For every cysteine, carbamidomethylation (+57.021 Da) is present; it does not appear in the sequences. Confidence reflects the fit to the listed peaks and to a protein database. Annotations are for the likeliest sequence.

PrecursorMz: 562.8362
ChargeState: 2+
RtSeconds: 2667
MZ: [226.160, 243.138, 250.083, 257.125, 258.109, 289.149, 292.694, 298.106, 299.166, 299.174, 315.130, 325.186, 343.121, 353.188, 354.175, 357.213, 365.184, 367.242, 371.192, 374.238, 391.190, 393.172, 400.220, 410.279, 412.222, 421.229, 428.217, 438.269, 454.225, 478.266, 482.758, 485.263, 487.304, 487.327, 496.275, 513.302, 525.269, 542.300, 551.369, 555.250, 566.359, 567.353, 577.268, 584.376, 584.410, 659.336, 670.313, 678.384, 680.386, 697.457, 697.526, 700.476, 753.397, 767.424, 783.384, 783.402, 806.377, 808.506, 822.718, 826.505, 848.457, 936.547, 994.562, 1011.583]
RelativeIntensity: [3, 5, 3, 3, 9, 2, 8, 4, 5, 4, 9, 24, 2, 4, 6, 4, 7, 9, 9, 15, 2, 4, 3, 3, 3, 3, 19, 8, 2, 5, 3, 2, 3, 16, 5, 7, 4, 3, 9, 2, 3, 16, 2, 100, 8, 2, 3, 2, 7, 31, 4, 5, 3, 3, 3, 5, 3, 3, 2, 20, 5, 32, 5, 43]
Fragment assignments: 374.238 y(3) +NIK; 487.327 y(4) +I; 584.376 y(5) +P; 292.694 y(5)^2+; 697.457 y(6) +L; 826.505 y(7) +E; 1011.583 y(9) +GQ; 299.174 b(3) +IGQ; 428.217 b(4) +E; 357.213 y(3)-NH3; 567.353 y(5)-NH3; 808.506 y(7)-H2O; 936.547 y(8)-H2O; 994.562 y(9)-NH3; 848.457 b(8)-NH3; 400.220 a(4); 258.109 int(QE); 315.130 int(GQE); 325.186 int(PIN); 371.192 int(QEL); 438.269 int(LPIN)
First choice: IGQELPINIK
Confidence in the match: 99%
Chemical formula: C51H89N13O15; Precursor error: -2.0 ppm; Bonds covered: 6 of 9

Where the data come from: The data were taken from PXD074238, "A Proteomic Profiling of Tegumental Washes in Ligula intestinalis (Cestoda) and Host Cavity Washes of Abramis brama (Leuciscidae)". Conditions of this sample: extract: PBS wash with protease inhibitors. Protein digestion was performed with trypsin. Spectra from timsTOF Pro.